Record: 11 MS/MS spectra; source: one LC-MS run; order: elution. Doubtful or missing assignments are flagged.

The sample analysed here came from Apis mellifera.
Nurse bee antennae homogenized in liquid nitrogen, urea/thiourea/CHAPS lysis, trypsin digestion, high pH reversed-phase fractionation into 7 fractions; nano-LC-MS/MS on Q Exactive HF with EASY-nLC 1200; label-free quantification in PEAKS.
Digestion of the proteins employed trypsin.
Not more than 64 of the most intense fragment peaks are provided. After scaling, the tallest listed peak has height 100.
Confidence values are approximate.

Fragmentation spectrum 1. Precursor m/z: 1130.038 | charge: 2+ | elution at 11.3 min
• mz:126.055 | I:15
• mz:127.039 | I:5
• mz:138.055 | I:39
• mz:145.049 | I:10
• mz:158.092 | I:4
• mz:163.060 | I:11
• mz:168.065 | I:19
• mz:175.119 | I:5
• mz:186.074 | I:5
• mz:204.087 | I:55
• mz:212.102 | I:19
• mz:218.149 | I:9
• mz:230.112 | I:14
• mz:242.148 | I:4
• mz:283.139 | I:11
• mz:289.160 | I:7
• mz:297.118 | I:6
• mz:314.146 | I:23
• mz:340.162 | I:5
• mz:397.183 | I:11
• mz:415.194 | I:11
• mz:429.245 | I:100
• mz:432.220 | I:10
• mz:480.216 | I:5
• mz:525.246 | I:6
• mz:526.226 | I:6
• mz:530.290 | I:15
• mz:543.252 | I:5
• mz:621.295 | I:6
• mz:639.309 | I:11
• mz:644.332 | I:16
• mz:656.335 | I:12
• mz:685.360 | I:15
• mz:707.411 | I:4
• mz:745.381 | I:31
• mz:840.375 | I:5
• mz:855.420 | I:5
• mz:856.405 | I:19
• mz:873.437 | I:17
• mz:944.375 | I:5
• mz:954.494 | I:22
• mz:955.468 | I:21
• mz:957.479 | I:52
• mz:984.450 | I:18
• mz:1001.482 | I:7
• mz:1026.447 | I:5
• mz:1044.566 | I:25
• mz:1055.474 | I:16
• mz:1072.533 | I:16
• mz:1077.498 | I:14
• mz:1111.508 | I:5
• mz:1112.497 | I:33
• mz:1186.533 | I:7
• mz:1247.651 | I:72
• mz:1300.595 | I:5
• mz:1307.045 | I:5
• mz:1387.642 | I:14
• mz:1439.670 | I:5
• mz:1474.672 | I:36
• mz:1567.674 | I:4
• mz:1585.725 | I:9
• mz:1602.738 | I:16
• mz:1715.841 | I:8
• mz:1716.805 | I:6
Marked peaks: 158.092 a2, 212.102 int(PN), 218.149 y2, 230.112 int(QT), 242.148 int(QL), 283.139 int(PNA), 297.118 b3-NH3, 314.146 b3, 397.183 b4-H2O, 415.194 b4, 429.245 y4, 525.246 b5-H2O, 526.226 b5-NH3, 530.290 y5, 543.252 b5, 639.309 b6-NH3, 644.332 y6, 656.335 b6, 745.381 y7, 855.420 y8-H2O, 856.405 y8-NH3, 873.437 y8, 1001.482 y9, 1055.474 b10-NH3, 1072.533 y10, 1186.533 b11, 1387.642 y13, 1474.672 y14, 1585.725 y15-NH3, 1602.738 y15, 1715.841 y16
Best match: NAQTQLQSSNNAQQTNTPNAK selected as M+1 (0.90)

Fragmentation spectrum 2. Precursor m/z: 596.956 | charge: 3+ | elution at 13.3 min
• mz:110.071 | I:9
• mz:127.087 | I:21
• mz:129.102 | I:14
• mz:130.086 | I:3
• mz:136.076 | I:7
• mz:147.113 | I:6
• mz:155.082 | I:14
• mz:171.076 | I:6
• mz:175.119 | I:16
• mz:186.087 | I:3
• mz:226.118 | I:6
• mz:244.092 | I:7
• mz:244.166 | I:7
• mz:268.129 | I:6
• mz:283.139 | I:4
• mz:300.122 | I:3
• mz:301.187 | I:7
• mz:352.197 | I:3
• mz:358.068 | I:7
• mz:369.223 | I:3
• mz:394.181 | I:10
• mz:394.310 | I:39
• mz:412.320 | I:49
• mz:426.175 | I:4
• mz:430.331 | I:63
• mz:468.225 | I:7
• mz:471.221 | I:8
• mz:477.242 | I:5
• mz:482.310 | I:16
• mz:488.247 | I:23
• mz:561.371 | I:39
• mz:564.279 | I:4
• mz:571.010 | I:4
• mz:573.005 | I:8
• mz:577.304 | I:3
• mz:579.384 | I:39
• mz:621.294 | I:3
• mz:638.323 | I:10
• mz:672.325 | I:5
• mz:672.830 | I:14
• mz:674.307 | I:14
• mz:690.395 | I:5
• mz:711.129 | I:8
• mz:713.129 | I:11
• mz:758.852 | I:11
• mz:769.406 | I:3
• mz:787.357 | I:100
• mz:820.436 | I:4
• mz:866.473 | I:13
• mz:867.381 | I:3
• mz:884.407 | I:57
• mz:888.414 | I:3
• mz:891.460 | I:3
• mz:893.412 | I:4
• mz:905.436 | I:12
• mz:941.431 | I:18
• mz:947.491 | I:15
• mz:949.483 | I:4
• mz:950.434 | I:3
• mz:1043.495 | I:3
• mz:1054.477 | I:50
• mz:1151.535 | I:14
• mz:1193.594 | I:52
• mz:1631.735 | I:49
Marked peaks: 127.087 a2, 155.082 b2, 171.076 int(P(+15.99)G), 175.119 y1, 186.087 int(QG), 226.118 int(PQ), 268.129 int(GPP(+15.99)), 283.139 b3, 394.181 y7^2, 468.225 b5, 471.221 y9^2, 488.247 y4, 564.279 b6-NH3, 621.294 b7-NH3, 638.323 b7, 674.307 y6, 787.357 y7, 867.381 y8-NH3, 884.407 y8, 888.414 b10-NH3, 905.436 b10, 941.431 y9, 1054.477 y10, 1151.535 y11
Best match: GPQGQIGPP(+15.99)GPP(+15.99)GEP(+15.99)AER (0.75); anything else (0.25)

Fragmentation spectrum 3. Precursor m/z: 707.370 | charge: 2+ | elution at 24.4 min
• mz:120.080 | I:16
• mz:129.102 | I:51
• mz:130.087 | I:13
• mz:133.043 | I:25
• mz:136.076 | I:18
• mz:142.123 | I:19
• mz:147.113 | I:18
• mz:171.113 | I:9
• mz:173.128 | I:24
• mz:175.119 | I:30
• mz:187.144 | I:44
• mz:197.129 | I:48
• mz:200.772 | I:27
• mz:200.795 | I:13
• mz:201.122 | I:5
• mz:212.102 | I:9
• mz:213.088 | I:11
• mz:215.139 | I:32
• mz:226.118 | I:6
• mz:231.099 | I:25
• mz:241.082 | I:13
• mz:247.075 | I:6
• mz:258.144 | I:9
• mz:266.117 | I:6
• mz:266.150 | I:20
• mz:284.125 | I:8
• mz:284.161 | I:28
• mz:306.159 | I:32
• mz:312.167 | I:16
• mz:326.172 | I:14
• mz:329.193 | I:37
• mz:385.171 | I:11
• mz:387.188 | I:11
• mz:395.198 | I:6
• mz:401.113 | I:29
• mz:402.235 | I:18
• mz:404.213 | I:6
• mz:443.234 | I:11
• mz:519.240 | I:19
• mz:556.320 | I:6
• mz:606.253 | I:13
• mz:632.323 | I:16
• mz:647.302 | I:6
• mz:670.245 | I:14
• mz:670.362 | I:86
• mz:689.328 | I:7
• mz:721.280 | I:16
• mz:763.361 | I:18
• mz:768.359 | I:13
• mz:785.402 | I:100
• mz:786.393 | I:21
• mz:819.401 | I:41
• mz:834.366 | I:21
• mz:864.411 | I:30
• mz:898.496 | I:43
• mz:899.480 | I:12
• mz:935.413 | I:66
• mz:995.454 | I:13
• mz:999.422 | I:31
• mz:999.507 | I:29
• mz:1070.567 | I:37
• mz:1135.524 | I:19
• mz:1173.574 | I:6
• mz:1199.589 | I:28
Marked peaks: 175.119 y1, 187.144 a2, 197.129 b2-H2O, 215.139 b2, 312.167 y3-NH3, 326.172 b3-H2O, 329.193 y3, 443.234 y4, 556.320 y5, 670.362 y6, 768.359 y7-NH3, 785.402 y7, 999.507 y9, 1070.567 y10, 1199.589 y11
Best match: ITEATIN(+0.98)NLNPGR (0.98)

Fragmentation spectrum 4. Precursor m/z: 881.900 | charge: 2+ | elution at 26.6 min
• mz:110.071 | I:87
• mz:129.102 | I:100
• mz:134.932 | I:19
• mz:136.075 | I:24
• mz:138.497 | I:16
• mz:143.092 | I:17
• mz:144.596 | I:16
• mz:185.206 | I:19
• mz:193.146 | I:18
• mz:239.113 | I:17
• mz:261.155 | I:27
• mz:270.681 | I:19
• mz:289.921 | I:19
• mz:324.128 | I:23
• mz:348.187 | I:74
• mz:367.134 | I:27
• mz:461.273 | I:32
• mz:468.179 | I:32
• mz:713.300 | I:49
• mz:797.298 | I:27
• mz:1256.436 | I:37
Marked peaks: 110.071 imm H, 129.102 y1-H2O, 136.075 imm Y, 239.113 int(HT), 261.155 y2, 348.187 y3, 367.134 b3, 461.273 y4, 468.179 b4, 797.298 b7
Best match: (+43.01)-GEHTEAEGGIYDISNK (0.30); anything else (0.70)

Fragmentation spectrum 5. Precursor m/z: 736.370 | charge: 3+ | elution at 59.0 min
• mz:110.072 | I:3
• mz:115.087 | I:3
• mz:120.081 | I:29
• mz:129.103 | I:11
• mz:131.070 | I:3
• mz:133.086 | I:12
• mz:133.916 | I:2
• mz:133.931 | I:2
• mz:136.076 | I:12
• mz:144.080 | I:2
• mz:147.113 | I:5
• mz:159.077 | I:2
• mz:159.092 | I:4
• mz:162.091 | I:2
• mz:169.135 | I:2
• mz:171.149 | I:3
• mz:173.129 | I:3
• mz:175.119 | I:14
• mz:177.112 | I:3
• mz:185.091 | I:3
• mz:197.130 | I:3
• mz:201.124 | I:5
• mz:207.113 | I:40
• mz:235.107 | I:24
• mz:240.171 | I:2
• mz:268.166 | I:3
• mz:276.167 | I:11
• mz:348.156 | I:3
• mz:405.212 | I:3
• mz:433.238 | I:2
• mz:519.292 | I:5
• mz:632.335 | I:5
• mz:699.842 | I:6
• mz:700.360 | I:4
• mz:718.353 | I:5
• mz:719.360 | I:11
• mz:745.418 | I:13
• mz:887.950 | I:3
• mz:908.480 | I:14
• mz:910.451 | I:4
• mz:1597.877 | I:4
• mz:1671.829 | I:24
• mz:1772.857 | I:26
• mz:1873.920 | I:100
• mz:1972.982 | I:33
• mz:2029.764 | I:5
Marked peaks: no assignments
Best match: no peptide assigned

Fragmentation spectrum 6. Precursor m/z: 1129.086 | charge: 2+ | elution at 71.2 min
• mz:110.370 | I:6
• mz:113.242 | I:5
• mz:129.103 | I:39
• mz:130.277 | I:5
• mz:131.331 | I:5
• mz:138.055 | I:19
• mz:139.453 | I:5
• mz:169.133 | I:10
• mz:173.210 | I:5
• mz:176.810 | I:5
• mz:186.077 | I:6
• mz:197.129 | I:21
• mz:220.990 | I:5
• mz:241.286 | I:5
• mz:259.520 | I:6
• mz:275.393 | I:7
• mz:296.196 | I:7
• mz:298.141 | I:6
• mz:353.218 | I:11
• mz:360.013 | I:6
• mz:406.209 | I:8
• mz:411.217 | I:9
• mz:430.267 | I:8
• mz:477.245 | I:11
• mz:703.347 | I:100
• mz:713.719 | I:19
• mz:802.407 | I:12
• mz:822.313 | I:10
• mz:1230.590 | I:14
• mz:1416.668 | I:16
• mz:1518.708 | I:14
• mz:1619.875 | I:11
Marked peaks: 129.103 y1-H2O, 296.196 int(PVV), 406.209 y3, 411.217 int(PVVD), 477.245 y4, 802.407 y7, 1230.590 y11, 1416.668 y12
Best match: IKPVVDSTWALEDVPEAMQK selected as M+1 (0.90)

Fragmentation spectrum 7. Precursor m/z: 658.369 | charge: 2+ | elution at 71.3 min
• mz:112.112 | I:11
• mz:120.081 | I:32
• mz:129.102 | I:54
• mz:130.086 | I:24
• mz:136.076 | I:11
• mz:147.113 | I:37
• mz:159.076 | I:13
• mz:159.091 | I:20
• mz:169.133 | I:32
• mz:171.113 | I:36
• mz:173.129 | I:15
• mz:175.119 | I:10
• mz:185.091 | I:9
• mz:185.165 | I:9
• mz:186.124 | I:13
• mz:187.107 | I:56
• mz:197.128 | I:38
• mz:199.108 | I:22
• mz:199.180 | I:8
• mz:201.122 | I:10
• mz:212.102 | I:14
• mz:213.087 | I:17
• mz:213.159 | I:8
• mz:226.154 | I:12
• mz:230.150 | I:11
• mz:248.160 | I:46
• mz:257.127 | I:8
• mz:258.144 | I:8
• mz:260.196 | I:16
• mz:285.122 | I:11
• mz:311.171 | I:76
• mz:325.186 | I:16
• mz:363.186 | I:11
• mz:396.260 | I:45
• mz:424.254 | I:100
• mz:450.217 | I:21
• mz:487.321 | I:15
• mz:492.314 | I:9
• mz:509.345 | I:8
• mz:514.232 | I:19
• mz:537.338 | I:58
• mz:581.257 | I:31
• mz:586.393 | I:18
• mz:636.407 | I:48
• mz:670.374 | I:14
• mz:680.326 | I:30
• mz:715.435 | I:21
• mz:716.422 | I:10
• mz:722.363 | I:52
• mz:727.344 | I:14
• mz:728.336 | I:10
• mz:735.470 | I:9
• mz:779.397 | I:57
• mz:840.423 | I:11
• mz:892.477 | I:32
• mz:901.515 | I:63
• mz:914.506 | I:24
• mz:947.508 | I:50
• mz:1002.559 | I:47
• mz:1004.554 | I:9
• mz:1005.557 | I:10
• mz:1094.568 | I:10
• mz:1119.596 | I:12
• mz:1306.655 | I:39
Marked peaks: 129.102 y1-H2O, 130.086 y1-NH3, 147.113 y1, 159.091 imm W, 187.107 a2, 260.196 y2, 487.321 y4, 514.232 int(PTWE), 586.393 y5, 715.435 y6, 727.344 int(PTWEVN), 728.336 b6, 901.515 y7, 1002.559 y8
Best match: DVPTWEVNILK selected as M+2 (0.90)

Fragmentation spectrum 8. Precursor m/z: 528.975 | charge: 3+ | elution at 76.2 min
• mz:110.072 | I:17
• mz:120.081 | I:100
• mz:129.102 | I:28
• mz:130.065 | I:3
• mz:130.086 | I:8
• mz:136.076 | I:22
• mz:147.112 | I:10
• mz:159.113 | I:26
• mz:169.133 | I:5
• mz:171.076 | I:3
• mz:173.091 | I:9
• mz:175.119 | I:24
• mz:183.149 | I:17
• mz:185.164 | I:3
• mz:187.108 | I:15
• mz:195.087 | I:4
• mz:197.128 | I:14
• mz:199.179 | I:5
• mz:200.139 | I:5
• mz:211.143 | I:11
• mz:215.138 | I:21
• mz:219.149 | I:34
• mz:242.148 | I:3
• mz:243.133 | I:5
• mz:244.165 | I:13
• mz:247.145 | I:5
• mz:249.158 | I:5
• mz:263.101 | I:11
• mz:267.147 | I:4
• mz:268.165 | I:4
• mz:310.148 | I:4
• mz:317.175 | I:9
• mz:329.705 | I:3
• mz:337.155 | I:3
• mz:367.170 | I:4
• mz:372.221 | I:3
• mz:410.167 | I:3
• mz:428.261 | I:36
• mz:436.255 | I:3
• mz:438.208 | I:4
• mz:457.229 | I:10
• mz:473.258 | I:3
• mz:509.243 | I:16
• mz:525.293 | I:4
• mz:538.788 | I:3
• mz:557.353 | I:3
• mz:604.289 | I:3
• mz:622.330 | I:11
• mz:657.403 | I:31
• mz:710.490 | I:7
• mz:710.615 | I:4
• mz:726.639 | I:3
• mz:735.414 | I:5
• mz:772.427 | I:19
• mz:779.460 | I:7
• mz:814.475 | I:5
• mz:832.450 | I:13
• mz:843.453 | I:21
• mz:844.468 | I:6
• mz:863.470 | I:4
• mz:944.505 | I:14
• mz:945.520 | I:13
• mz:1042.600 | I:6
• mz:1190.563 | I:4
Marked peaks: 110.072 imm H, 159.113 a2, 173.091 y2, 187.108 b2, 310.148 y3, 367.170 y4, 438.208 y5, 509.243 y6, 525.293 b6-H2O, 622.330 y7, 735.414 y8, 1042.600 y11
Best match: SVLTAAPLPLLAAGHGP (0.99)

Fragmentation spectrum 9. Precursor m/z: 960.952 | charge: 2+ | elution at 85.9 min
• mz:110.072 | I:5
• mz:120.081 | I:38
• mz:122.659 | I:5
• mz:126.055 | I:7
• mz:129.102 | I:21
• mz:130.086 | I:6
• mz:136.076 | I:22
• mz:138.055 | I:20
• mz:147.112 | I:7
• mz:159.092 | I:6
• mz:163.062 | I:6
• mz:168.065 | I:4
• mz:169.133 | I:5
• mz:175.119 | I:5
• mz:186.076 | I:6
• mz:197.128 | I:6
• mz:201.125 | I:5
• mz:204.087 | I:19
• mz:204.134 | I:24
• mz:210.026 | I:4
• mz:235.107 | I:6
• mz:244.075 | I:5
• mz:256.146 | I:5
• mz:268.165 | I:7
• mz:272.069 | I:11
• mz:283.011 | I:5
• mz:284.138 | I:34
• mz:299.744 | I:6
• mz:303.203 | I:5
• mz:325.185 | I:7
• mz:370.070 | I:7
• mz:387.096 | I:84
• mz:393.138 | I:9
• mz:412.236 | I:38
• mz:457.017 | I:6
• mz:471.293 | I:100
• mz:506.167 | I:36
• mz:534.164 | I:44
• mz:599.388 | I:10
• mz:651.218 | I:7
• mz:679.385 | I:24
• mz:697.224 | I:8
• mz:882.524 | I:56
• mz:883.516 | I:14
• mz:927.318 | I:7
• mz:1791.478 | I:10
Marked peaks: 120.081 imm F, 129.102 y1-H2O, 130.086 y1-NH3, 136.076 imm Y, 147.112 y1, 159.092 imm W, 204.134 y2, 244.075 a2, 256.146 int(PW-CO), 268.165 int(PAV), 272.069 b2, 284.138 int(PW), 303.203 y3, 325.185 int(PAVG), 370.070 b3-NH3, 387.096 b3, 393.138 int(YND), 412.236 int(PWK), 471.293 y5, 506.167 a4, 534.164 b4, 599.388 y6, 697.224 b5, 882.524 y8
Best match: C(+57.02)Q(-17.03)DFYNDLPWKPAVGK (0.75); anything else (0.25)

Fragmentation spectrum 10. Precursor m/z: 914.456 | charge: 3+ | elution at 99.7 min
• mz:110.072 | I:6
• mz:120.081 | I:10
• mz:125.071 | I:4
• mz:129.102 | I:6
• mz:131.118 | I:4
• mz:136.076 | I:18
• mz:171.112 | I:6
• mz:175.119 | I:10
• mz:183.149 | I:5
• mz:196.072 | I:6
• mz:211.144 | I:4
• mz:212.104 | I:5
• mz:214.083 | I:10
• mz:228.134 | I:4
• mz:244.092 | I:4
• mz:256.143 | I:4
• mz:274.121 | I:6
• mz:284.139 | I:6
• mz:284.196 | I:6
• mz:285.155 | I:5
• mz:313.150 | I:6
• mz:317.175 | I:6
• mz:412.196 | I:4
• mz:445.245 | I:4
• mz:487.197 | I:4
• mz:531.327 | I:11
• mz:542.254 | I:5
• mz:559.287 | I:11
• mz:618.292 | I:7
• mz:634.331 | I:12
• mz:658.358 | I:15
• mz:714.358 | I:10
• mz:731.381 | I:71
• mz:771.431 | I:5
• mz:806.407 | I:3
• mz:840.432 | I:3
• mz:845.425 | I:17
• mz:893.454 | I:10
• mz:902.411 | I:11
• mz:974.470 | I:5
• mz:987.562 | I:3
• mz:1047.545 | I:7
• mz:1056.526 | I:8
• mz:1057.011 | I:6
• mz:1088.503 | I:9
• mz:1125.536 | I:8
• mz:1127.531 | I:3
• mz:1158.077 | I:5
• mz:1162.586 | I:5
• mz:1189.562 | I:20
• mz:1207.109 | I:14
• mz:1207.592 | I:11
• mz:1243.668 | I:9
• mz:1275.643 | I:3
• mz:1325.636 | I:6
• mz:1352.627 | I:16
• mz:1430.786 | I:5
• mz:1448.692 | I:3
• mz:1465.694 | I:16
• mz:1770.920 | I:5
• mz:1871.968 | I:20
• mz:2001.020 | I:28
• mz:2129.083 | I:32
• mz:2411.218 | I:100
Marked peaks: 120.081 imm F, 136.076 imm Y, 175.119 y1, 274.121 b2, 445.245 int(IPSF), 487.197 b5-H2O, 559.287 int(PSFLN), 618.292 b6, 634.331 y5, 658.358 int(PSFLNV), 714.358 y6-NH3, 731.381 y6, 845.425 y7, 974.470 y8, 1088.503 y9, 1189.562 y10, 1275.643 b12, 1352.627 y11, 1448.692 y12-NH3, 1465.694 y12
Best match: LC(+57.02)GSSIPSFLNVIYTNENPPTFNR selected as M+1 (0.90)

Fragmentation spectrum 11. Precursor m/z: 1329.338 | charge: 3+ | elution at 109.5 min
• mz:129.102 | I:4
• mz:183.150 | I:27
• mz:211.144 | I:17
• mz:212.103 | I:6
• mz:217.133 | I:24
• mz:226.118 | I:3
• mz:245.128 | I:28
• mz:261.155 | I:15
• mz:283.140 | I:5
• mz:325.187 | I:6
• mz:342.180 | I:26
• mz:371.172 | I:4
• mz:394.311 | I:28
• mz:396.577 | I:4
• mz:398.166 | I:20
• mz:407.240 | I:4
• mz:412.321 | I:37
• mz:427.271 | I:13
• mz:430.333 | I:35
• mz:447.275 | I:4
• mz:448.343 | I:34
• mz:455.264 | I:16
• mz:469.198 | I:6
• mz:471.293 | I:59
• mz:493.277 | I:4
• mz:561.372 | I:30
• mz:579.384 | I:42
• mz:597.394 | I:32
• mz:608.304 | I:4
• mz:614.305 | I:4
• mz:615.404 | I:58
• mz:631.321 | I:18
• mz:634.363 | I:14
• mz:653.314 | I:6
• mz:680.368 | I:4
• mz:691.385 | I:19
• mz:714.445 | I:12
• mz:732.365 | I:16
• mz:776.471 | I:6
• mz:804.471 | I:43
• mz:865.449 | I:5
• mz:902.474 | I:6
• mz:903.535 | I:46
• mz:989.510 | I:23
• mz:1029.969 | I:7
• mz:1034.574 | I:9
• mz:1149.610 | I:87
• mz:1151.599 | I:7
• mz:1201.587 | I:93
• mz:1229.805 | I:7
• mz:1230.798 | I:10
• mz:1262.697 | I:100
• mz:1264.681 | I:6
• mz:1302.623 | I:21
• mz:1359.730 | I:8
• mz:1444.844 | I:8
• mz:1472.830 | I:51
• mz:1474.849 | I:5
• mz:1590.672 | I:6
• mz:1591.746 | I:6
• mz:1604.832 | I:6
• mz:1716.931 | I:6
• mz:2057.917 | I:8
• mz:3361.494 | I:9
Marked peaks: 129.102 y1-H2O, 183.150 int(IP-CO), 211.144 int(IP), 212.103 int(PN), 217.133 int(PF-CO), 245.128 int(PF), 261.155 y2, 283.140 int(PNA), 325.187 int(LPN), 342.180 int(PFP), 371.172 int(C(+57.02)PL), 398.166 int(PNAD), 407.240 int(IVHG), 455.264 int(PIPF), 471.293 y4, 493.277 int(PLPNA), 608.304 int(PLPNAD), 614.305 y5-NH3, 631.321 y5, 634.363 b6, 680.368 b13^2, 691.385 b7, 732.365 y6, 776.471 a8, 804.471 b8, 902.474 y8, 903.535 b9, 989.510 y9, 1029.969 y19^2, 1034.574 b10, 1149.610 b11, 1201.587 y11, 1262.697 b12, 1302.623 y12, 1359.730 b13, 1472.830 b14, 1716.931 b16
Best match: VNAIVHGIVMDIPIPFPLPNADAC(+57.02)QTPDSGITC(+57.02)PLNK selected as M+1 (0.85); VNAIVHGIVMDIPIPFPLPN(+0.98)ADAC(+57.02)QTPDSGITC(+57.02)PLNK (0.10)
Deamidation and a 13C precursor both add about 1 Da.